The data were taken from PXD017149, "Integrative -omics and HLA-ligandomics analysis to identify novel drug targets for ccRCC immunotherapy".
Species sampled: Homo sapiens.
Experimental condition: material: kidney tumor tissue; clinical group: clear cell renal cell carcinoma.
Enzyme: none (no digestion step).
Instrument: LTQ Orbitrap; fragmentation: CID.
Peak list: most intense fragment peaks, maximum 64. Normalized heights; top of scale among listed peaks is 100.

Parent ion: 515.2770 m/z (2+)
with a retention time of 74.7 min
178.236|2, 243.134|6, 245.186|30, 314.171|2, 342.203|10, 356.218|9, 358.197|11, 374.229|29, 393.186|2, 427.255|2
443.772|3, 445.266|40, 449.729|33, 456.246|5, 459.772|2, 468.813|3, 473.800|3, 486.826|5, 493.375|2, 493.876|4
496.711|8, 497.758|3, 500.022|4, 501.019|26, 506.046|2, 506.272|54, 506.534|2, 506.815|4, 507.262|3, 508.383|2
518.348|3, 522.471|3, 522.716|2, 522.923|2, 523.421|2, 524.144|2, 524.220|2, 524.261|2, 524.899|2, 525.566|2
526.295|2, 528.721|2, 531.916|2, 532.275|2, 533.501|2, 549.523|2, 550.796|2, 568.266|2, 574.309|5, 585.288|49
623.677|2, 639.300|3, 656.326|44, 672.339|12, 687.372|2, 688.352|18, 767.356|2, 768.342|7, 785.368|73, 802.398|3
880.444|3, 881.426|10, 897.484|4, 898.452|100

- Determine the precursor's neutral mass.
  Evaluating 2 × (m/z − 1.00728) gives 1028.539 Da.

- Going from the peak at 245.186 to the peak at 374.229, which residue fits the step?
  Gap: 129.043 | Match: glutamate (E) | Residue mass: 129.043

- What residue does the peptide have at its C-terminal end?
  L/I (leucine or isoleucine).

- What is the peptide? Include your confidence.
  LEVNEAELL
Confidence in the match: firm

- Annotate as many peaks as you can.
  - 243.134: b2
- 245.186: y2
- 314.171: int(AEL)
- 342.203: b3
- 356.218: y3-H2O
- 374.229: y3
- 427.255: y4-H2O
- 445.266: y4
- 456.246: b4
- 506.272: precursor-H2O++
- 568.266: b5-NH3
- 574.309: y5
- 585.288: b5
- 639.300: b6-NH3
- 656.326: b6
- 688.352: y6
- 767.356: b7-H2O
- 768.342: b7-NH3
- 785.368: b7
- 880.444: b8-H2O
- 881.426: b8-NH3
- 898.452: b8

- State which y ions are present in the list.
  y2, y3, y4, y5 and y6.

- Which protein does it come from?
  Caveolae-associated protein 1 (CAVIN1, Q6NZI2), residues 138 to 146.

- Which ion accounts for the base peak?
  At m/z 898.452 the ion is b8, which denotes the first 8 residues (LEVNEAEL), charge 1+.

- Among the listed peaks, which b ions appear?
  b2, b3, b4, b5, b6, b7 and b8.